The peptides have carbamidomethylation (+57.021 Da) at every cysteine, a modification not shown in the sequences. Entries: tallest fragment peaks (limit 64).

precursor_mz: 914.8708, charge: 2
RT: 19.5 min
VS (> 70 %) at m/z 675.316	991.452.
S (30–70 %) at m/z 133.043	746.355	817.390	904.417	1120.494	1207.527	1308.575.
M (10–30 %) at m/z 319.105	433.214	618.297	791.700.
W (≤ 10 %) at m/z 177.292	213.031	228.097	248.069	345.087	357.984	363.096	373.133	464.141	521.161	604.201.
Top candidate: SACSDTSESSAAGGQGNSR, probability 0.99
PTMs: only the fixed ones; Precursor mass error: -1.0 ppm; Intensity explained: 93%; Cleavages seen: 11 of 18; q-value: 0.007; Specificity: one end was not made by the enzyme; Stretches of unproven order: S1-C3, S4-D5, G14-Q15, G16-R19
Annotation: 133.043 immonium C(cam), 248.069 internal CS, 319.105 b3, 345.087 internal CSD-H2O, 363.096 internal CSD, 433.214 y4, 464.141 internal CSDT, 521.161 b5, 604.201 b6-H2O, 618.297 y6, 675.316 y7, 746.355 y8, 817.390 y9, 904.417 y10, 991.452 y11, 1120.494 y12, 1207.527 y13, 1308.575 y14

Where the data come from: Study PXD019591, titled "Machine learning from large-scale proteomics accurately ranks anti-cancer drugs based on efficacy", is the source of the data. The sample material stems from Homo sapiens. Recorded for this sample: material: cancer cell line. Enzyme: trypsin. Measurements were performed with Q Exactive Plus as the instrument.